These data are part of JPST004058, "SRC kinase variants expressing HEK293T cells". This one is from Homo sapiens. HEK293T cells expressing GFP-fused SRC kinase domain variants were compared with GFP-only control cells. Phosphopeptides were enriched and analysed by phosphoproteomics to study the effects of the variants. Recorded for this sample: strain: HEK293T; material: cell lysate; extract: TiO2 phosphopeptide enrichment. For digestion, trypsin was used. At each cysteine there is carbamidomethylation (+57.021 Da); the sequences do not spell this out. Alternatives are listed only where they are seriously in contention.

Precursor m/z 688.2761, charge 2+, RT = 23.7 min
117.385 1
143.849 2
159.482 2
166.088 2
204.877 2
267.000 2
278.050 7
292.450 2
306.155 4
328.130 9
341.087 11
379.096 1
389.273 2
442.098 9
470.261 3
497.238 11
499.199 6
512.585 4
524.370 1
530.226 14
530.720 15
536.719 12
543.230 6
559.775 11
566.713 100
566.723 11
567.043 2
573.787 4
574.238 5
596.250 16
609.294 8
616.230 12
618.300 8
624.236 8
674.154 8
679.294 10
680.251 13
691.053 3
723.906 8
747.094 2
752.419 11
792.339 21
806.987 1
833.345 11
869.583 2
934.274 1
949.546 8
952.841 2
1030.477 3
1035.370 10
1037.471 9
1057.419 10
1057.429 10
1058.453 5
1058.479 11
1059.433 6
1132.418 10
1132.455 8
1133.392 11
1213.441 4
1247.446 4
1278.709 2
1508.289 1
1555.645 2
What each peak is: 306.16 y2, 792.34 y6, 1035.37 y7, 1132.42 y8, 566.71 y8 2+, 1247.45 y9, 624.24 y9 2+
Candidates:
1) KDPY[Phospho]PEEMMR - 99%
Formula: C55H87N14O21PS2
Calculated mass: 1374.5349 Da
Cleavages seen: 5 of 9
Protein: Tight junction protein 1 (TJP1, Q07157)
Protein positions: 1005-1014
Organism: Homo sapiens